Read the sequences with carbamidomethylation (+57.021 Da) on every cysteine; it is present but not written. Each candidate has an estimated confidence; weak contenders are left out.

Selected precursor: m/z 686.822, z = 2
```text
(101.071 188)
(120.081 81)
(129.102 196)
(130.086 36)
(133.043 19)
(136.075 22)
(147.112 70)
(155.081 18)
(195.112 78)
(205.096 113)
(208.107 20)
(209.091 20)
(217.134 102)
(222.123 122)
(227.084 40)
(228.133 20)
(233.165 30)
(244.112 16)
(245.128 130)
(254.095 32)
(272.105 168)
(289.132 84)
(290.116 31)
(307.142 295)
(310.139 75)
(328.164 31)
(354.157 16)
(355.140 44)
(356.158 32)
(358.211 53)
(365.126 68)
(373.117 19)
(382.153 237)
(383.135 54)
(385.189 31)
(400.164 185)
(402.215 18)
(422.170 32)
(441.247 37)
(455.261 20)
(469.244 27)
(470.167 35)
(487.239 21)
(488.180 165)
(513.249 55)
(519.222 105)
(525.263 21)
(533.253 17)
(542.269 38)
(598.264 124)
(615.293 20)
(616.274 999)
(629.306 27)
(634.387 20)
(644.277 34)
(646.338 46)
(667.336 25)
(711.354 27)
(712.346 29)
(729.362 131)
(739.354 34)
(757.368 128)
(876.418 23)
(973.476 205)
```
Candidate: CKQ[-17.0265]PFLPPDCK (fairly high, 85%); else none of these (very low, 15%)
Molecular formula: C61H93N15O17S2 | Calculated mass: 1371.6315 Da | From protein: trypsin (habp2, A0A1S3N3C0) | Protein positions: 145-155
Matched peaks:
147.112  y1 +K
307.142  y2 +C
422.170  y3 +D
519.222  y4 +P
616.274  y5 +P
729.362  y6 +L
876.418  y7 +F
973.476  y8 +P
487.239  y8++
289.132  b2 +CK
400.164  b3 +Q[-17.0265]
644.277  b5 +PF
757.368  b6 +L
129.102  y1-H2O
130.086  y1-NH3
290.116  y2-NH3
598.264  y5-H2O
711.354  y6-H2O
272.105  b2-NH3
382.153  b3-H2O
383.135  b3-NH3
739.354  b6-H2O
133.043  a1
195.112  internal PP
209.091  internal Q[-17.0265]P
217.134  internal PF-CO
245.128  internal PF
310.139  internal PPD
356.158  internal Q[-17.0265]PF
358.211  internal PFL
373.117  internal PDC
455.261  internal PFLP
469.244  internal Q[-17.0265]PFL
470.167  internal PPDC
120.081  imm(F)

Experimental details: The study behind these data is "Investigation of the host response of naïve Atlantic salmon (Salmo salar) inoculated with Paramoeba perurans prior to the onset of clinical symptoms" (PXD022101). Source organism: Salmo salar. The sample: material: blood serum. The digestion used trypsin. Fragmentation was carried out by HCD, with Q Exactive as the instrument.